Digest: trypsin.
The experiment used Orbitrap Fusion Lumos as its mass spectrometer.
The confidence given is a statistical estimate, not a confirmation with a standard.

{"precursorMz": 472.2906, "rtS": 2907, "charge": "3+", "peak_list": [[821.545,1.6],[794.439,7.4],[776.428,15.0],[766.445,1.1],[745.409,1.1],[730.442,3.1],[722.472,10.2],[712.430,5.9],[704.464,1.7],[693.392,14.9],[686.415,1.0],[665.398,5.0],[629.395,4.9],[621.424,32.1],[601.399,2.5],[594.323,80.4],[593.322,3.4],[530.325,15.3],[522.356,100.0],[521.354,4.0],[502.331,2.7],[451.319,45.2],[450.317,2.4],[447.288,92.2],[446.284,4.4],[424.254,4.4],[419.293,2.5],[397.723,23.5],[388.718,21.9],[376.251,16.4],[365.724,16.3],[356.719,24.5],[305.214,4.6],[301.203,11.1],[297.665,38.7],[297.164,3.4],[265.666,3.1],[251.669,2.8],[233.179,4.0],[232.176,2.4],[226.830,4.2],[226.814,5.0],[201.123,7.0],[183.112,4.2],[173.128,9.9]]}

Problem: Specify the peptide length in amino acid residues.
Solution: 8 amino acid residues.

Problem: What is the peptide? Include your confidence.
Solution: [+304.2071]-AAM[+15.9949]VTVAK[+304.2071] [confident, 99%]

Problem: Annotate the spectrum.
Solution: int VT-CO 173.128, int VT-H2O 183.112, int VT 201.123, whole tag 305.214, b1 376.251, a2 419.293, b2 447.288, y1 451.319, y2 522.356, b3-CH4SO 530.325, b3 594.323, y3 621.424, b4-CH4SO 629.395, a4 665.398, b4 693.392, y4-H2O 704.464, y4 722.472, b5-CH4SO 730.442, a5 766.445, b5-H2O 776.428, b5 794.439, y5 821.545

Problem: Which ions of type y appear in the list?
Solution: y1, y2, y3, y4 and y5.

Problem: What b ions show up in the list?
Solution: b1, b2, b3, b4 and b5.

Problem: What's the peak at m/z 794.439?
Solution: Identity of m/z 794.439: b5 - the first 5 residues (AAMVT), charge 1+.